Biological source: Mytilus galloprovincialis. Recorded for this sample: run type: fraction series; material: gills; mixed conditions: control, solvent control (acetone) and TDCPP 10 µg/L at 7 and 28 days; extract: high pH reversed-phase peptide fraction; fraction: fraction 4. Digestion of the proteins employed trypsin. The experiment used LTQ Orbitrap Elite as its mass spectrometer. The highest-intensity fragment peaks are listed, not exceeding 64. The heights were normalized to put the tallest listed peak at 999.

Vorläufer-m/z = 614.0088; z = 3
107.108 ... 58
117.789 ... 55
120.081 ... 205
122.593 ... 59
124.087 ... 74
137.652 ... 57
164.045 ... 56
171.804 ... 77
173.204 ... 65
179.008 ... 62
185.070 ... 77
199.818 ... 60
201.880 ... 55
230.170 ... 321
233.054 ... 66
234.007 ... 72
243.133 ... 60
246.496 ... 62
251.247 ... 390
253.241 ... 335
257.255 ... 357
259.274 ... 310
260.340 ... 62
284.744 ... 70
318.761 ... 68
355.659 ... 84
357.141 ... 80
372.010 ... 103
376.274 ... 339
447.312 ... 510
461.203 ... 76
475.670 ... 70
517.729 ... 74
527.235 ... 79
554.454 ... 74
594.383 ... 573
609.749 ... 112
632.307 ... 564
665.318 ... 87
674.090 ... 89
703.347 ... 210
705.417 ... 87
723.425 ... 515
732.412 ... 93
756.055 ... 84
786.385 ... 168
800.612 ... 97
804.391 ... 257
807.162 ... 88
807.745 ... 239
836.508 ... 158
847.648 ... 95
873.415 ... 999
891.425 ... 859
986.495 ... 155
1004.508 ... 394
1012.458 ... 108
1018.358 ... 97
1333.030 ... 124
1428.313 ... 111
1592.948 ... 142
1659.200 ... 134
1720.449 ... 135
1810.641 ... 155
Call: [+229.1629]-EGSEATSIIEFAK[+229.1629] (confidence 0.99)
Modifications: a TMT 6/10/11-plex tag on the N-terminus and a TMT 6/10/11-plex tag on K13
Elemental formula: C76[13C]8H136N16[15N]2O27
Calculated monoisotopic mass: 1839.0031 Da
Mass error: +0.8 ppm
Share of listed intensity explained: 55%
Bonds covered: 9 of 12
Taxon: Mytilus galloprovincialis
Measured neutral mass: 1839.005 Da
Order taken from the database: E1-E4
Annotated peaks: 873.42 (b7-H2O), 891.43 (b7), 594.38 (y3), 632.31 (b4), 723.43 (y4), 447.31 (y2), 1004.51 (b8), 376.27 (y1), 230.17 (intact tag), 804.39 (b6), 703.35 (b5), 120.08 (Imm-F), 786.39 (b6-H2O), 836.51 (y5), 986.50 (b8-H2O), 705.42 (y4-H2O), 243.13 (int IE)